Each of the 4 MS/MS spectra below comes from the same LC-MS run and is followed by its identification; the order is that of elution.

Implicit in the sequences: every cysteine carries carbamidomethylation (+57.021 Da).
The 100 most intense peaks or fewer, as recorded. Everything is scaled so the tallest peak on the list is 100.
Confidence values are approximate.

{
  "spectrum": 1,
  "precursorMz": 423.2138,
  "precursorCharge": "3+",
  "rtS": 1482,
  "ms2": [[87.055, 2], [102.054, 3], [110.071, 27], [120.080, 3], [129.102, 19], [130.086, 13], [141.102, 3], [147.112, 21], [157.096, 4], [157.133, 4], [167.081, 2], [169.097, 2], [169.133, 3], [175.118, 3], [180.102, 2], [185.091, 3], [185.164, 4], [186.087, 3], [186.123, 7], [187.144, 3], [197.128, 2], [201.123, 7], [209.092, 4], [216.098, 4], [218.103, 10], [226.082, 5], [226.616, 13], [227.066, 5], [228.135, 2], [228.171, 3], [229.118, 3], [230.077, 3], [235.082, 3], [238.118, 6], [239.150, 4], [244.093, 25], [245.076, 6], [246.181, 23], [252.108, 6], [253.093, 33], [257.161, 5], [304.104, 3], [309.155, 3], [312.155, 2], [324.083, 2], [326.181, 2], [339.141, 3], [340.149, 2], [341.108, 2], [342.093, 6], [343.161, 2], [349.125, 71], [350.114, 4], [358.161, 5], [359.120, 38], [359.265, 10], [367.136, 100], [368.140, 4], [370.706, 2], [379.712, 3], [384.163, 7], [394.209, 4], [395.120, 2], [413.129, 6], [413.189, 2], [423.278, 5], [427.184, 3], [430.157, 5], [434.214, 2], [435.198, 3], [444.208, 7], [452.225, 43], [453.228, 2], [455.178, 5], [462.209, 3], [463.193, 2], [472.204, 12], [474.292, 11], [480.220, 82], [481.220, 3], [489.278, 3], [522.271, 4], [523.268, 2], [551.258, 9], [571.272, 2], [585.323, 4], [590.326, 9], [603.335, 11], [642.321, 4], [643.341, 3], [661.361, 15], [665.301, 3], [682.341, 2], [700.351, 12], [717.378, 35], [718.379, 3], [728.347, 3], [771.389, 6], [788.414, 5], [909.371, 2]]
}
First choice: HDNIANEDIVK (confident, 99%)
Labelled peaks:
* 87.055 = Imm-N
* 102.054 = Imm-E
* 110.071 = Imm-H
* 129.102 = y1-H2O+
* 130.086 = y1-NH3+
* 147.112 = y1+
* 186.087 = internal AN
* 201.123 = internal DI-CO
* 216.098 = internal NE-CO
* 226.082 = internal NE-H2O
* 227.066 = internal ED-H2O
* 228.135 = internal NI
* 228.171 = y2-H2O+
* 229.118 = internal DI
* 230.077 = internal DN
* 235.082 = b2-H2O+
* 244.093 = internal NE
* 245.076 = internal ED
* 246.181 = y2+
* 253.093 = b2+
* 339.141 = a3+
* 340.149 = internal EDI-H2O
* 341.108 = internal NED-H2O
* 343.161 = internal DNI
* 349.125 = b3-H2O+
* 358.161 = internal EDI
* 359.120 = internal NED
* 359.265 = y3+
* 367.136 = b3+
* 368.140 = b3+ M+1
* 430.157 = internal ANED
* 452.225 = a4+
* 453.228 = a4+ M+1
* 462.209 = b4-H2O+
* 463.193 = b4-NH3+
* 472.204 = internal NEDI
* 474.292 = y4+
* 480.220 = b4+
* 481.220 = b4+ M+1
* 551.258 = b5+
* 585.323 = y5-H2O+
* 603.335 = y5+
* 665.301 = b6+
* 700.351 = y6-NH3+
* 717.378 = y6+
* 718.379 = y6+ M+1
* 771.389 = y7-NH3+
* 788.414 = y7+
* 909.371 = b8+

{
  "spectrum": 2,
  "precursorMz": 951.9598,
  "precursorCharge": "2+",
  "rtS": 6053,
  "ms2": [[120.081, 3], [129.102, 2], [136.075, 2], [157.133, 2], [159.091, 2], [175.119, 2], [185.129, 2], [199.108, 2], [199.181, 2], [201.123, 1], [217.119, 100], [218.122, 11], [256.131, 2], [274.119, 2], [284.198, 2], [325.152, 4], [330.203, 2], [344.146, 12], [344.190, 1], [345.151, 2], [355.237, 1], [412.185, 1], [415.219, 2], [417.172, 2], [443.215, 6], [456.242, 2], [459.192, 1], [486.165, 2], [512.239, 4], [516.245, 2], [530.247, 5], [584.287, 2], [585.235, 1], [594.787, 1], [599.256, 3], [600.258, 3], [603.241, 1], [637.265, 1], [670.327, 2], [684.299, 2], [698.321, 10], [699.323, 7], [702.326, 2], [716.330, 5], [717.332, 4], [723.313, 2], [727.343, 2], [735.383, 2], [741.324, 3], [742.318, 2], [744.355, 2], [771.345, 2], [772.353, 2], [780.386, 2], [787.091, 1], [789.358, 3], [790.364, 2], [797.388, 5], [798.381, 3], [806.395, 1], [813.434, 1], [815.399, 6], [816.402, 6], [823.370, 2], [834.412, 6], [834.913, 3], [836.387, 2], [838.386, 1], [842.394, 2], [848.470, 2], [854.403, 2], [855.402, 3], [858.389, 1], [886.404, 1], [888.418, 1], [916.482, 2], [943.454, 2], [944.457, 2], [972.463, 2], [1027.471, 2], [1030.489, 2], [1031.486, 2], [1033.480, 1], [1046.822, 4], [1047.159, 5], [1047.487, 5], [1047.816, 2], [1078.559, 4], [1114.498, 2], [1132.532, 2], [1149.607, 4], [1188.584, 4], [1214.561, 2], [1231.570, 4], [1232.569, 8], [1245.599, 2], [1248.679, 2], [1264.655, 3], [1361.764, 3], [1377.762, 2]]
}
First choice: DDIVSWVQSNSPSASIPT (confident, 99%)
Labelled peaks:
* 159.091 = Imm-W
* 199.108 = y2-H2O+
* 201.123 = internal SI
* 217.119 = y2+
* 218.122 = y2+ M+1
* 256.131 = internal PSA
* 274.119 = internal SW
* 330.203 = y3+
* 344.146 = b3+
* 345.151 = b3+ M+1
* 415.219 = a4+
* 417.172 = internal QSNS
* 443.215 = b4+
* 512.239 = b5-H2O+
* 530.247 = b5+
* 698.321 = b6-H2O+
* 699.323 = b6-H2O+ M+1
* 716.330 = b6+
* 717.332 = b6+ M+1
* 797.388 = b7-H2O+
* 815.399 = b7+
* 943.454 = b8+
* 944.457 = b8+ M+1
* 1030.489 = b9+
* 1031.486 = b9+ M+1
* 1231.570 = b11+

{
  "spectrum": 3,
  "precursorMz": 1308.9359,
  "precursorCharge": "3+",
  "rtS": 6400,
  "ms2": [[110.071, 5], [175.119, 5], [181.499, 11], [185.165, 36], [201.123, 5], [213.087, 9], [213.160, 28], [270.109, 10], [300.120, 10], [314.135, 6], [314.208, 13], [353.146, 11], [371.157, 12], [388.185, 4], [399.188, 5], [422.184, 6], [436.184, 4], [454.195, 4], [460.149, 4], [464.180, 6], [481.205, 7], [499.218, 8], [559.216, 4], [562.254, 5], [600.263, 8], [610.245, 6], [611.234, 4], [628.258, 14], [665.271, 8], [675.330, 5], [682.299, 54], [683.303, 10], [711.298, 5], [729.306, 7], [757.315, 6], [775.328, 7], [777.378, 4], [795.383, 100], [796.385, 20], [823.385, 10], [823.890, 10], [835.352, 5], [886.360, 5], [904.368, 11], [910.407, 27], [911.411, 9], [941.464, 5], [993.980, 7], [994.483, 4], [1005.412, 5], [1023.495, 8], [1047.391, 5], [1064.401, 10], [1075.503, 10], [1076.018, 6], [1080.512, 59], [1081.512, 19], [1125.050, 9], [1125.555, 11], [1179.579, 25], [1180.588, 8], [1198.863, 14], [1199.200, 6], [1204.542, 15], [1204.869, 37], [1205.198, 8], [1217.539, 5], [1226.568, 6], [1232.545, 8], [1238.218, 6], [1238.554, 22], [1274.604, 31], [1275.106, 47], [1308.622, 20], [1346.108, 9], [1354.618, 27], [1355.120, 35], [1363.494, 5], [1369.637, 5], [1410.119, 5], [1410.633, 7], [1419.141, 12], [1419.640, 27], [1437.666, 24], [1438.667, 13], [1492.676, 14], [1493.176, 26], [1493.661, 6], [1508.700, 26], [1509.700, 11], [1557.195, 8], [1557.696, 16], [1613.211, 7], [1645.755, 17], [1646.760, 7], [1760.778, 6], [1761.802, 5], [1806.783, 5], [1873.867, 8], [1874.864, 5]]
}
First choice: LVTPDGTQEFECPSDVYILDHAEEVGIDLPYSCR (confident, 99%)
Labelled peaks:
* 110.071 = Imm-H
* 175.119 = y1+
* 185.165 = a2+
* 201.123 = internal VT
* 213.087 = internal PD
* 213.160 = b2+
* 270.109 = internal PDG
* 300.120 = internal PSD
* 314.135 = internal TPD
* 314.208 = b3+
* 371.157 = internal TPDG
* 399.188 = internal PSDV
* 422.184 = y3+
* 460.149 = internal CPSD
* 562.254 = internal PSDVY
* 628.258 = internal PDGTQE
* 665.271 = y5-NH3+
* 675.330 = internal PSDVYI
* 682.299 = y5+
* 683.303 = y5+ M+1
* 777.378 = y6-H2O+
* 795.383 = y6+
* 796.385 = y6+ M+1
* 823.385 = y14++
* 823.890 = y14++ M+1
* 910.407 = y7+
* 911.411 = y7+ M+1
* 941.464 = b9+
* 993.980 = y17++
* 994.483 = y17++ M+1
* 1023.495 = y8+
* 1075.503 = y18++
* 1080.512 = y9+
* 1081.512 = y9+ M+1
* 1125.050 = y19++
* 1125.555 = y19++ M+1
* 1179.579 = y10+
* 1180.588 = y10+ M+1
* 1204.542 = y31+++
* 1204.869 = y31+++ M+1
* 1205.198 = y31+++ M+2
* 1238.218 = y32+++
* 1238.554 = y32+++ M+1
* 1274.604 = y22++
* 1275.106 = y22++ M+1
* 1346.108 = y23-NH3++
* 1354.618 = y23++
* 1355.120 = y23++ M+1
* 1419.141 = y24++
* 1419.640 = y12-H2O+
* 1437.666 = y12+
* 1438.667 = y12+ M+1
* 1492.676 = y25++
* 1493.176 = y25++ M+1
* 1508.700 = y13+
* 1509.700 = y13+ M+1
* 1557.195 = y26++
* 1557.696 = y26++ M+1
* 1645.755 = y14+
* 1646.760 = y14+ M+1
* 1760.778 = y15+
* 1873.867 = y16+
* 1874.864 = y16+ M+1

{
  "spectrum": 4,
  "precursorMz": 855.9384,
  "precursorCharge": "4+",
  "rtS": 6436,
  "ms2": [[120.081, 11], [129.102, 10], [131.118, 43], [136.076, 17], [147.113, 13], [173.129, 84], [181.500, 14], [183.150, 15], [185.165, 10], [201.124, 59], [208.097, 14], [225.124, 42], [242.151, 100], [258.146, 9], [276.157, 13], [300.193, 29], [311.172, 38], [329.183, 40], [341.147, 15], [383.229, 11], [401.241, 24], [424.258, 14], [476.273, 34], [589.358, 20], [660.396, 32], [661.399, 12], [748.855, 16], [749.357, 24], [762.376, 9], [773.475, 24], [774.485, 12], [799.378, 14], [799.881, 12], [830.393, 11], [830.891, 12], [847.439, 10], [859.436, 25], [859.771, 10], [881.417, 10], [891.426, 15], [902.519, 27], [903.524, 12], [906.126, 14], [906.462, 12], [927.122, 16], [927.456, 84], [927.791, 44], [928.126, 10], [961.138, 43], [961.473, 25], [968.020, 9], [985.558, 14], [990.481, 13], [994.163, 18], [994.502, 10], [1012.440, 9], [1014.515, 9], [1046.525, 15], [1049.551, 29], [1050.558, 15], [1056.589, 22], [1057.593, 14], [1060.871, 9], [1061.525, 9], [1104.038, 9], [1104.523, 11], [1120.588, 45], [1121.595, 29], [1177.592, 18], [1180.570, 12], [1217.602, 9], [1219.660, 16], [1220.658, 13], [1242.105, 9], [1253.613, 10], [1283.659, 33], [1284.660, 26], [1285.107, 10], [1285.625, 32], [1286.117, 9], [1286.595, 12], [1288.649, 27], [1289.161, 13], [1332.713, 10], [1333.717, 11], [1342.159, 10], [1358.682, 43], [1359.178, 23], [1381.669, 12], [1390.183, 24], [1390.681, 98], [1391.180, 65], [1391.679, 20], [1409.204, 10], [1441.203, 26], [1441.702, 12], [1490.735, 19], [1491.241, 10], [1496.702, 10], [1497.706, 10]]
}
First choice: LQSIVTPLSEFDHADKGDALYAM[Oxidation]ELALSLEK (confident, 99%)
Labelled peaks:
* 120.081 = Imm-F
* 129.102 = y1-H2O+
* 136.076 = Imm-Y
* 147.113 = y1+
* 225.124 = b2-NH3+
* 242.151 = b2+
* 258.146 = y2-H2O+
* 276.157 = y2+
* 300.193 = internal SIV
* 311.172 = b3-H2O+
* 329.183 = b3+
* 401.241 = internal SIVT
* 424.258 = b4-H2O+
* 476.273 = y4+
* 589.358 = y5+
* 660.396 = y6+
* 661.399 = y6+ M+1
* 773.475 = y7+
* 774.485 = y7+ M+1
* 902.519 = y8+
* 903.524 = y8+ M+1
* 927.122 = y25+++
* 985.558 = y9-CH4SO+
* 1049.551 = y9+
* 1050.558 = y9+ M+1
* 1120.588 = y10+
* 1121.595 = y10+ M+1
* 1177.592 = b22-H2O++
* 1219.660 = y11-CH4SO+
* 1220.658 = y11-CH4SO+ M+1
* 1283.659 = y11+
* 1284.660 = y11+ M+1
* 1285.107 = y23++
* 1381.669 = y25-NH3++
* 1390.183 = y25++

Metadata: Sample source (organism): Lathyrus oleraceus. Experimental condition: material: chloroplast membrane fraction; extract: sucrose gradient membrane fraction, in-gel tryptic digest. Proteins were subjected to digestion with trypsin. Instrument: Orbitrap Eclipse.